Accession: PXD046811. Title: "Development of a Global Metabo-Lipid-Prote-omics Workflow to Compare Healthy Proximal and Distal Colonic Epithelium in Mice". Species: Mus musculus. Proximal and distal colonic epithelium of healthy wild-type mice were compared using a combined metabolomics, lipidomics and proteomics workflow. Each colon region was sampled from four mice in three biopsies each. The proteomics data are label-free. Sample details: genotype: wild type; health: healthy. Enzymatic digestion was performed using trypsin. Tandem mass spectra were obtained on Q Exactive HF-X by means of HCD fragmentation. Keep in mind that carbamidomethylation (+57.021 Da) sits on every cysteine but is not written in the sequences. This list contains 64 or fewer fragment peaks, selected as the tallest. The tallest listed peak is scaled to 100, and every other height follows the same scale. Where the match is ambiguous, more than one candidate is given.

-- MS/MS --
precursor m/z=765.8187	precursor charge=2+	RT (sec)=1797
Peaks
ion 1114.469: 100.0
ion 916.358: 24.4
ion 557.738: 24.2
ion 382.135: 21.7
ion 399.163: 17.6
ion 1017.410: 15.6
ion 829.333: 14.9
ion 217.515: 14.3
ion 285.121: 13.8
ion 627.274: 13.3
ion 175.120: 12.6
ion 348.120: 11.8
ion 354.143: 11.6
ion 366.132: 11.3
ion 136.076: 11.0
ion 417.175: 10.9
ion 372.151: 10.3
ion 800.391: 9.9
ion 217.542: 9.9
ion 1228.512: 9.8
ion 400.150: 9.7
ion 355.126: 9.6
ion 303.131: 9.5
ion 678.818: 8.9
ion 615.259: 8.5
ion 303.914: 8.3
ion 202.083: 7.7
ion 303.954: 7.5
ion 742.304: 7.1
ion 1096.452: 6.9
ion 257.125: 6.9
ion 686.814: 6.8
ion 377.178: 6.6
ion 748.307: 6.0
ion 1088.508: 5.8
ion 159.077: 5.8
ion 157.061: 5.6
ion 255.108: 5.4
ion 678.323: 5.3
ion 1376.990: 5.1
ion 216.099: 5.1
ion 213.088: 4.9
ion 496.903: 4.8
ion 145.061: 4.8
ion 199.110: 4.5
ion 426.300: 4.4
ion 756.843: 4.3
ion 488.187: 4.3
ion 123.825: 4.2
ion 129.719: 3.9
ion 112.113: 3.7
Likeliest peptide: SGGTNPTSSDSYSDR - very high, 99%
Error: -0.1 ppm
Share of listed intensity explained: 64%
Measured neutral mass: 1529.623 Da
Assigned peaks:
- y_10, 1114.469
- y_8, 916.358
- y_10²⁺, 557.738
- b_5-H2O, 399.163
- y_9, 1017.410
- y_7, 829.333
- b_4-H2O, 285.121
- y_5, 627.274
- y_1, 175.120
- internal-DSY-H2O, 348.120
- internal-DSY, 366.132
- imm. Y, 136.076
- b_5, 417.175
- y_11, 1228.512
- b_5-NH3, 400.150
- b_4, 303.131
- b_3, 202.083
- y_6, 742.304
- y_10-H2O, 1096.452
- y_3, 377.178
- internal-GT, 159.077
- internal-TN, 216.099
- b_2, 145.061
- internal-PT, 199.110